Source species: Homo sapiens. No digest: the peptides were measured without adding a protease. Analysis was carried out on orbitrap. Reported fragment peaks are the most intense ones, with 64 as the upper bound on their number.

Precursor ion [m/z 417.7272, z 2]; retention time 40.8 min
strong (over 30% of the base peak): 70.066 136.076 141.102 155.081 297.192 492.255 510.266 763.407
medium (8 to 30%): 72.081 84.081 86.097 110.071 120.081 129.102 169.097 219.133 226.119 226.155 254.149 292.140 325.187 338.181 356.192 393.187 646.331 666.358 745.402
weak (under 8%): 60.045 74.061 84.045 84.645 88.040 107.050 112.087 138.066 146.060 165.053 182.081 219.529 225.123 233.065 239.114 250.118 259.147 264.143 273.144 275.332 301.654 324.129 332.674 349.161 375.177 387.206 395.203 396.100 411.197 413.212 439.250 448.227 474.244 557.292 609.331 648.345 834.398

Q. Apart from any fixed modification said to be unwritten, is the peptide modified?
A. No.

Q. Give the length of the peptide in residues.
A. A total of 9 residues.

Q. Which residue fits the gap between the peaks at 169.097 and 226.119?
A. Observed 57.022, residue mass 57.021, matched to glycine (G).

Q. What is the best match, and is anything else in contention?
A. APGVPGHTV
Reliability: secure
Alternative assignments: -

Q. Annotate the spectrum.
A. y5 (510.266) | imm. P (70.066) | y5-H2O (492.255) | a2 (141.102) | a4 (297.192) | y8 (763.407) | int(PG) (155.081) | imm. H (110.071) | b3 (226.119) | int(PGH) (292.140) | int(PGV) (254.149) | y8-H2O (745.402) | b2 (169.097) | y3-H2O (338.181) | imm. V (72.081) | int(PGHT) (393.187) | y7 (666.358) | b4 (325.187) | y3 (356.192) | y2 (219.133) | y7-H2O (648.345) | imm. T (74.061) | int(HT) (239.114) | y4-H2O (395.203) | y4 (413.212) | y6 (609.331)